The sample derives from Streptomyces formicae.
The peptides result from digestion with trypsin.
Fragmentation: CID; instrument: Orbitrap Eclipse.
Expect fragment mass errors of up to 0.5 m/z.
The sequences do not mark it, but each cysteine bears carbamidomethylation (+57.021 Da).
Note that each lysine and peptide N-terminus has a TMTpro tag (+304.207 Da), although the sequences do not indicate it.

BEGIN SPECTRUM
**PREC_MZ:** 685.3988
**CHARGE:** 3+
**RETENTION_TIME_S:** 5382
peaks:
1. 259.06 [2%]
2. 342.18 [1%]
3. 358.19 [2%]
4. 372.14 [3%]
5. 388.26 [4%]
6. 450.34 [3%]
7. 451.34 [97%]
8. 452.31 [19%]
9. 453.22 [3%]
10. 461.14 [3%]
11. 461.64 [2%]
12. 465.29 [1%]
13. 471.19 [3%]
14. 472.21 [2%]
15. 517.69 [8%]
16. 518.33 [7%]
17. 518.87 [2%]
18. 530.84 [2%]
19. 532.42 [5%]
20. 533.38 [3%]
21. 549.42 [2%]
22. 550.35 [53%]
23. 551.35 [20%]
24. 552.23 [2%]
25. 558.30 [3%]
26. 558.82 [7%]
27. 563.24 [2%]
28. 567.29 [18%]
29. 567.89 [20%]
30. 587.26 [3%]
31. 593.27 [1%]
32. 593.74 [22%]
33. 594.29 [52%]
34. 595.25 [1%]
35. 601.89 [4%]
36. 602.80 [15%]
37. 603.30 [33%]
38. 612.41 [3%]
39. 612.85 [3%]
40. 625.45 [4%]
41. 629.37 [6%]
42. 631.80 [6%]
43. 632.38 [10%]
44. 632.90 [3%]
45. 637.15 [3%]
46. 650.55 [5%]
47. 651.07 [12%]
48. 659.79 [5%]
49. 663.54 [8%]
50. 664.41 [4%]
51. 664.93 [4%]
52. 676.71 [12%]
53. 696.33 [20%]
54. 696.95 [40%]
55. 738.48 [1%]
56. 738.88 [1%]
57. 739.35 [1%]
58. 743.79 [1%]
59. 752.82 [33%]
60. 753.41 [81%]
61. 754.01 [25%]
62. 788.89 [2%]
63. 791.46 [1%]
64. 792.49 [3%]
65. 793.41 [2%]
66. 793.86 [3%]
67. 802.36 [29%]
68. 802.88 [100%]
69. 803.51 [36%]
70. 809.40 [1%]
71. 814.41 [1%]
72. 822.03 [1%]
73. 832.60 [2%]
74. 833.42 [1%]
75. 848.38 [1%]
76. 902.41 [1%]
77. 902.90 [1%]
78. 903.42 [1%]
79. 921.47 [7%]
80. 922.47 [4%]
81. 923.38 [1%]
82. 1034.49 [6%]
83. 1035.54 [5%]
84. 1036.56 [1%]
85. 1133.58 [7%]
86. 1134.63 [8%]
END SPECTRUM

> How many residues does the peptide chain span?
The peptide has 13 residues.

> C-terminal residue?
K, that is, lysine.

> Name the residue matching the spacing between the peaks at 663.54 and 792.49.
For a gap of 128.95, the match is glutamate (E), with residue mass 129.04.

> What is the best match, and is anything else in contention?
CQGTGLLVEELVK (prob. 0.99)

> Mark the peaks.
b12 2+ at 802.88, y1 at 451.34, y2 at 550.35, b11 2+ at 752.82, b10 2+ at 696.33, y2 M+1 at 551.35, y1 M+1 at 452.31, b8 2+ or y7 2+ at 567.29, y3 at 663.54, b9 2+ at 631.80, b7 at 1034.49, b7 M+1 at 1035.54, y2-H2O at 532.42, y3 M+1 at 664.41, y4 at 792.49, y4 M+1 at 793.41

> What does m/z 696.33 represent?
The peak at m/z 696.33 is b10 2+: the first 10 residues (CQGTGLLVEE), charge 2+.